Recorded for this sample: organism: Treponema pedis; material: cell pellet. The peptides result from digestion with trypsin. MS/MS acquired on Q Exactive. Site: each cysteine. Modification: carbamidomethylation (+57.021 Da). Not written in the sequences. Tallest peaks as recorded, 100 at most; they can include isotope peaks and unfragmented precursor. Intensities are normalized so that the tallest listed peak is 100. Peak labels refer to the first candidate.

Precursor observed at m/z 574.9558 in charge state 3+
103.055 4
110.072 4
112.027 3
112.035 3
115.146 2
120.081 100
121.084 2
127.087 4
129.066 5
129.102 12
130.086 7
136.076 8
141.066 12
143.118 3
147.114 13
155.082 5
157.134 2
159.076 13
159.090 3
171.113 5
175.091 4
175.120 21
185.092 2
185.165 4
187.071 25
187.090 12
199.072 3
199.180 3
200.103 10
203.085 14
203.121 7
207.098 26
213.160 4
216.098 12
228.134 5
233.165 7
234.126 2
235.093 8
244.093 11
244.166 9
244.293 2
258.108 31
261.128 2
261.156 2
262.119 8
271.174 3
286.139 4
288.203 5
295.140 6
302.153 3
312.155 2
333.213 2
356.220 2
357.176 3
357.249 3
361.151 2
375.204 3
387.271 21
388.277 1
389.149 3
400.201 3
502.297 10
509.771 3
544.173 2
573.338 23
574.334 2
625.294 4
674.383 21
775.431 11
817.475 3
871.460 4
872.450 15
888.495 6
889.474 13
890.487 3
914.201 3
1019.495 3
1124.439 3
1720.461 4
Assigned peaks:
175.120 → y1+
288.203 → y2+
387.271 → y3+
502.297 → y4+
573.338 → y5+
674.383 → y6+
775.431 → y7+
889.474 → y8+
187.071 → b2+
258.108 → b3+
389.149 → b4+
271.174 → y2-NH3+
871.460 → y8-H2O+
872.450 → y8-NH3+
509.771 → y9-H2O++
159.076 → a2+
361.151 → a4+
129.066 → int. AG
143.118 → int. VA-CO
171.113 → int. VA
175.091 → int. AM-CO
185.165 → int. VL-CO
200.103 → int. AGA
203.085 → int. AM
213.160 → int. VL
216.098 → int. NT
228.134 → int. VAG
262.119 → int. FN
286.139 → int. ADV
302.153 → int. AMV
120.081 → Imm-F
121.084 → Imm-F M+1
388.277 → y3+ M+1
Putative peptide: ADAMVAGAFNTTADVLR
Match probability: 0.99
Formula: C73H119N21O25S
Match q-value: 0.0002
Residues whose order the peaks leave open: A1-D2, V5-F9